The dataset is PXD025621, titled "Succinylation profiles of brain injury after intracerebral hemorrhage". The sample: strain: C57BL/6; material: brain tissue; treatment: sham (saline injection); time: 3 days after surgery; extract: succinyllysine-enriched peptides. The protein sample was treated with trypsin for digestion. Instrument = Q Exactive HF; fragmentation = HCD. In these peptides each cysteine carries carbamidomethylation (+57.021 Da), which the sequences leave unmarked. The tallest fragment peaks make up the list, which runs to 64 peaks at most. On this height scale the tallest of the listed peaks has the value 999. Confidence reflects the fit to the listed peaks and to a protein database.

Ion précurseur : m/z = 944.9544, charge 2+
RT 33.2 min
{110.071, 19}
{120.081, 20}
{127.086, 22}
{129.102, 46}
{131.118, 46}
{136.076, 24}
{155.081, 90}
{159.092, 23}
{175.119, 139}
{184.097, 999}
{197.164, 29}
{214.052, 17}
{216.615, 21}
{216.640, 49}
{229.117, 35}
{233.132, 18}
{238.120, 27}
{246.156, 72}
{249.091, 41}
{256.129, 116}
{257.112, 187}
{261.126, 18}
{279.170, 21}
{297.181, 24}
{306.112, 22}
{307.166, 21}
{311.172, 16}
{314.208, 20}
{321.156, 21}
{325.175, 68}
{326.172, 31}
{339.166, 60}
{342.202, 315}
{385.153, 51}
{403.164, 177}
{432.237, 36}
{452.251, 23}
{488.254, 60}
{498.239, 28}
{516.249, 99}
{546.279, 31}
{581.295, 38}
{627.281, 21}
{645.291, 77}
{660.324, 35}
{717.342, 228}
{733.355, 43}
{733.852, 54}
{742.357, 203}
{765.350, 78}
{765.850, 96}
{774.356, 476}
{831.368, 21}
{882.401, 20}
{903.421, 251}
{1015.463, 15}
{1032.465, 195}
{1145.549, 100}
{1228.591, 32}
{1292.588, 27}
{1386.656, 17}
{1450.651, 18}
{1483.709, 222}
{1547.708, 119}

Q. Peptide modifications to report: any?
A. Yes, as follows: succinylation on K2 and oxidation on M6.

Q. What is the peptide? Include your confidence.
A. LK[Succinyl]PGTM[Oxidation]IEWGNNWAR (prob. 0.99)

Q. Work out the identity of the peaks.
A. 175.119: y1 +R, 246.156: y2 +A, 432.237: y3 +W, 546.279: y4 +N, 660.324: y5 +N, 717.342: y6 +G, 903.421: y7 +W, 1032.465: y8 +E, 1145.549: y9 +I, 1292.588: y10 +M[Oxidation], 1450.651: y12 +GT, 1547.708: y13 +P, 774.356: y13^2, 342.202: b2 +LK[Succinyl], 1228.591: y10-64, 1386.656: y12-64, 1483.709: y13-64, 742.357: y13-64^2, 765.350: y13-18^2, 765.850: y13-17^2, 325.175: b2-17, 314.208: a2, 127.086: PG-28 internal, 155.081: PG internal, 233.132: M[Oxidation]I-28 internal, 238.120: PGT-18 internal, 249.091: TM[Oxidation] internal, 256.129: PGT internal, 261.126: M[Oxidation]I internal, 306.112: GTM[Oxidation] internal, 326.172: K[Succinyl]P internal, 403.164: PGTM[Oxidation] internal, 516.249: PGTM[Oxidation]I internal, 645.291: PGTM[Oxidation]IE internal, 159.092: W immonium

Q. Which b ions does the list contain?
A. b2.

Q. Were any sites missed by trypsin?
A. It has none.

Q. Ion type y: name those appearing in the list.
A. y1, y2, y3, y4, y5, y6, y7, y8, y9, y10, y12 and y13.